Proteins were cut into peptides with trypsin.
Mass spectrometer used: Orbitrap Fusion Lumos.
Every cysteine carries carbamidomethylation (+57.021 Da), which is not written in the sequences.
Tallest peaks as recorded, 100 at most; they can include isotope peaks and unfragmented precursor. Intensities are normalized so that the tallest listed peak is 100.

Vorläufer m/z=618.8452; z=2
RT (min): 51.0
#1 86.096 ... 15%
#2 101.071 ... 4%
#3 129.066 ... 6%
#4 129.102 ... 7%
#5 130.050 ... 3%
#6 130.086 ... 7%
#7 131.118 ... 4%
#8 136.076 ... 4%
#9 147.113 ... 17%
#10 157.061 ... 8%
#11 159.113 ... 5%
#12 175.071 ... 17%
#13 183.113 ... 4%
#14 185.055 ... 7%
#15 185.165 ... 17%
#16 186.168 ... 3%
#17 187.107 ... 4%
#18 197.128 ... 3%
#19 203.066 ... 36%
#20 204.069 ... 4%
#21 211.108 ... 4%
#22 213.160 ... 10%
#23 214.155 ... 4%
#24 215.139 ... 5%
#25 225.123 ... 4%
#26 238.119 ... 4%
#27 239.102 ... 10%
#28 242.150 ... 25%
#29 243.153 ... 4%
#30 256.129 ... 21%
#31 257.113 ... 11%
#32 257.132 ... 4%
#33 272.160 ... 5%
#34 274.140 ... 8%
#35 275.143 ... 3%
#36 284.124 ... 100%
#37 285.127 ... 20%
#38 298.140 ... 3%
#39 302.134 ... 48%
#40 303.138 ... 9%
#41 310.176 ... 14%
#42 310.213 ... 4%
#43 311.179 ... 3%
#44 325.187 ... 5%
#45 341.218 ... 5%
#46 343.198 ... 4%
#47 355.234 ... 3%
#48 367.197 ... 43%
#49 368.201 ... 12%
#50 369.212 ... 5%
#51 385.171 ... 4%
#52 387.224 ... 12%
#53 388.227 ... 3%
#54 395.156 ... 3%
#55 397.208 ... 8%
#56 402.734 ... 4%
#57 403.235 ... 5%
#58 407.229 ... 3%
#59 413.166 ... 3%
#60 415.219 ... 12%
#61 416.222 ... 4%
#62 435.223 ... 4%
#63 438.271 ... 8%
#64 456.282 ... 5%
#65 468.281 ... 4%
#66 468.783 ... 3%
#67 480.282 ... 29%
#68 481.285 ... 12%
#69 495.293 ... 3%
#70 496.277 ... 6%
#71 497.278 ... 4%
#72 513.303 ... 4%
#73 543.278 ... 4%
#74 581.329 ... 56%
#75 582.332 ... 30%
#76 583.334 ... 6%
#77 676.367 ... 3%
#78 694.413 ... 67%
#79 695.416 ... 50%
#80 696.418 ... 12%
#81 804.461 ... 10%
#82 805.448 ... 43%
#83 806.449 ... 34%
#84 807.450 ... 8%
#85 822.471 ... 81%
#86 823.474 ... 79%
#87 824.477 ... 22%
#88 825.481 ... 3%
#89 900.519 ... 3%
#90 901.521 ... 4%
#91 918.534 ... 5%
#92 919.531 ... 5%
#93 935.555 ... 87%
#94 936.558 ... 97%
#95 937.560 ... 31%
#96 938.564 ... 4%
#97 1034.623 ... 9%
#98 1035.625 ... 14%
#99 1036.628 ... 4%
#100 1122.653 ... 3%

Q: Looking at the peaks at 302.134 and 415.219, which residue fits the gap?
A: Gap: 113.085 | Match: leucine or isoleucine (L/I) | Residue mass: 113.084

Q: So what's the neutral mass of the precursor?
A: With 1.00728 as the proton mass, (m/z − 1.00728) × 2 = 1235.676 Da.

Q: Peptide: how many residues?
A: Length: 11 residues.

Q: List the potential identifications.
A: N[+0.9840]SVLQITLGYK
Certainty: 98%

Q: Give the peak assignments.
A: 86.10 is imm. L/I, 101.07 is imm. Q, 129.10 is y1-H2O, 130.09 is y1-NH3, 136.08 is imm. Y, 147.11 is y1, 159.11 is int. SV-CO, 175.07 is a2, 185.06 is b2-H2O, 185.17 is int. VL-CO, 186.17 is int. VL-CO iso1, 187.11 is int. SV, 197.13 is int. IT-H2O, 203.07 is b2, 204.07 is b2 iso1, 213.16 is int. VL, 214.16 is int. LQ-CO, 215.14 is int. IT, 242.15 is int. LQ, 243.15 is int. LQ iso1, 272.16 is int. TLG, 274.14 is a3, 275.14 is a3 iso1, 284.12 is b3-H2O, 285.13 is b3-H2O iso1, 302.13 is b3, 303.14 is b3 iso1, 310.18 is y2, 311.18 is y2 iso1, 325.19 is int. QIT-H2O, 341.22 is int. VLQ, 343.20 is int. QIT, 355.23 is int. LQI, 367.20 is y3, 368.20 is y3 iso1, 387.22 is a4, 388.23 is a4 iso1, 397.21 is b4-H2O, 402.73 is y7-H2O 2+, 415.22 is b4, 416.22 is b4 iso1, 435.22 is int. TLGY, 456.28 is int. LQIT, 468.28 is y8 2+, 468.78 is y8 2+ iso1, 480.28 is y4, 481.29 is y4 iso1, 543.28 is b5, 581.33 is y5, 582.33 is y5 iso1, 583.33 is y5 iso2, 694.41 is y6, 695.42 is y6 iso1, 696.42 is y6 iso2, 804.46 is y7-H2O, 805.45 is y7-NH3, 806.45 is y7-NH3 iso1, 807.45 is y7-NH3 iso2, 822.47 is y7, 823.47 is y7 iso1, 824.48 is y7 iso2, 825.48 is y7 iso3, 918.53 is y8-NH3, 919.53 is y8-NH3 iso1, 935.56 is y8, 936.56 is y8 iso1, 937.56 is y8 iso2, 938.56 is y8 iso3, 1034.62 is y9

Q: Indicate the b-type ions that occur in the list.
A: b2, b3, b4 and b5.

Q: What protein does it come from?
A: Outer membrane protein beta-barrel domain-containing protein (CTM62_11425, A0A2D3L9X3), residues 189 to 199.